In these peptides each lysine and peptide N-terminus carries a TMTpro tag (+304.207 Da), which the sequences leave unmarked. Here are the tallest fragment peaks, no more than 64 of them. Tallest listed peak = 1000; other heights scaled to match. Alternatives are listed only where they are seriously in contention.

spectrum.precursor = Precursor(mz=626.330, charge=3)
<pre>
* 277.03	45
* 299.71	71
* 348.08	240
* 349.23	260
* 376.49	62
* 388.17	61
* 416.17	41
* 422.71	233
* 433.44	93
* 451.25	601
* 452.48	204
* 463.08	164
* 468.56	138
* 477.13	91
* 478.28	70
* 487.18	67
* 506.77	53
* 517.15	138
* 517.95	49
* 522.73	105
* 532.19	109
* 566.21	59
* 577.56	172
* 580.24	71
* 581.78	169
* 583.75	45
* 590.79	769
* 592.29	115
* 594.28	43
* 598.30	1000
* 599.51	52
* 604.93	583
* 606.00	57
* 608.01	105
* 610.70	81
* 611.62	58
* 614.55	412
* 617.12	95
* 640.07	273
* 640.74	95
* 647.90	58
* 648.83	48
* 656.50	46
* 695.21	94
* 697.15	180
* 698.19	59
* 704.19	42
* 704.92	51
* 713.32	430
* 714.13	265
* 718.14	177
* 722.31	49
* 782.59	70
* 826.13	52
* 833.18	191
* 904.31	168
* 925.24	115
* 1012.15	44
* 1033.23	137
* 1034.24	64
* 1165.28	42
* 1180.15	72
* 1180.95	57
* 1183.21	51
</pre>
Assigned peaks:
* 451.25 = y1 +K
* 598.30 = y2 +M[Oxidation]
* 299.71 = y2++
* 697.15 = y3 +V
* 349.23 = y3++
* 422.71 = y4++ +M[Oxidation]
* 487.18 = y5++ +E
* 522.73 = y6++ +A
* 532.19 = b2 +QV
* 718.14 = b3 +W
* 833.18 = b4 +D
* 904.31 = b5 +A
* 1033.23 = b6 +E
* 517.15 = b6++
* 590.79 = b7++ +M[Oxidation]
* 640.07 = b8++ +V
* 581.78 = b7-H2O++
* 698.19 = y3 M+1
* 1034.24 = b6 M+1
Putative IDs:
  QVWDAEM[Oxidation]VM[Oxidation]K (99%)
Modifications: oxidation on M7 and oxidation on M9 | Elemental formula: C70[13C]14H135N15[15N]4O24S2 | Monoisotopic mass: 1875.9720 Da | Matched intensity: 49% | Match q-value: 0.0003 | Neutral mass: 1875.968 Da | Stretches of unproven order: Q1-V2

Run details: Sample species: Bacillus phage SPO1. For digestion, trypsin was used. Run on Orbitrap Eclipse, fragmented with CID. The fragment scans are low resolution (about ±0.5 m/z).